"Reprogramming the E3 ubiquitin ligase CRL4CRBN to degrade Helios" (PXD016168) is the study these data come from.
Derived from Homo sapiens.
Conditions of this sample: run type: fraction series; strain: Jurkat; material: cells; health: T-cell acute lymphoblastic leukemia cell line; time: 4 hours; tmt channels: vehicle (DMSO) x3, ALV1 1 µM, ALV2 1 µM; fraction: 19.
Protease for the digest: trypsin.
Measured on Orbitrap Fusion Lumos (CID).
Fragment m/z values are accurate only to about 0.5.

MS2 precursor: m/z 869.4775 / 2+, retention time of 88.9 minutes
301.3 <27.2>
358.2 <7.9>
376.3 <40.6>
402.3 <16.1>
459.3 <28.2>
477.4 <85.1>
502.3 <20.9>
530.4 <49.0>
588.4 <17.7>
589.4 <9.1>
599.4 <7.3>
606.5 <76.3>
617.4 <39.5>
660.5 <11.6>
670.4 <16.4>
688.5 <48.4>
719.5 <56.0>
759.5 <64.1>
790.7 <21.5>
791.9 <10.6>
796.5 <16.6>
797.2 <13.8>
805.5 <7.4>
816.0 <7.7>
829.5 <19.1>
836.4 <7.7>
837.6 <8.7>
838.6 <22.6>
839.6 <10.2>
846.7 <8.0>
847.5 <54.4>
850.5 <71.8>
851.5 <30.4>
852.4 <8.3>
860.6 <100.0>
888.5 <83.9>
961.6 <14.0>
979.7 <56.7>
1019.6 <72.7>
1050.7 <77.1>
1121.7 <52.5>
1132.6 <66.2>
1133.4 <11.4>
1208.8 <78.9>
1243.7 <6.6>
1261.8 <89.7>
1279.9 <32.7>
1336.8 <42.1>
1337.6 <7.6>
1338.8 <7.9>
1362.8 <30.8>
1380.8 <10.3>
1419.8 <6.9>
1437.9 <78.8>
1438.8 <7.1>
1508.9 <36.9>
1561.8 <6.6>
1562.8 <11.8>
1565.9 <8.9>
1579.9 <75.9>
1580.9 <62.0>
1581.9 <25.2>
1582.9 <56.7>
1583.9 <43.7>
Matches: {"(+229.16)-ATGASAAEMIETK(+229.16)": 0.99}
Molecular formula: C68[13C]8H130N16[15N]2O25S
Calculated monoisotopic mass: 1736.9384 Da
Mass error: +1.2 ppm
Explained intensity: 73%
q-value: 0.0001
Taxon: Homo sapiens
Measured neutral mass: 1736.940 Da
Stretches of unproven order: none
Matched peaks: 376.3: y1; 477.4: y2; 606.5: y3; 719.5: y4; 850.5: y5; 979.7: y6; 1050.7: y7; 1121.7: y8; 1208.8: y9; 1279.9: y10; 1336.8: y11; 1437.9: y12; 301.3: b1; 402.3: b2; 459.3: b3; 530.4: b4; 617.4: b5; 688.5: b6; 759.5: b7; 888.5: b8; 1019.6: b9; 1132.6: b10; 1261.8: b11; 1362.8: b12; 358.2: y1-H2O; 588.4: y3-H2O; 961.6: y6-H2O; 1419.8: y12-H2O; 599.4: b5-H2O; 670.4: b6-H2O; 1243.7: b11-H2O; 502.3: a4; 860.6: prec-H2O 2+; 851.5: y5 M+1; 1337.6: y11 M+1; 1438.8: y12 M+1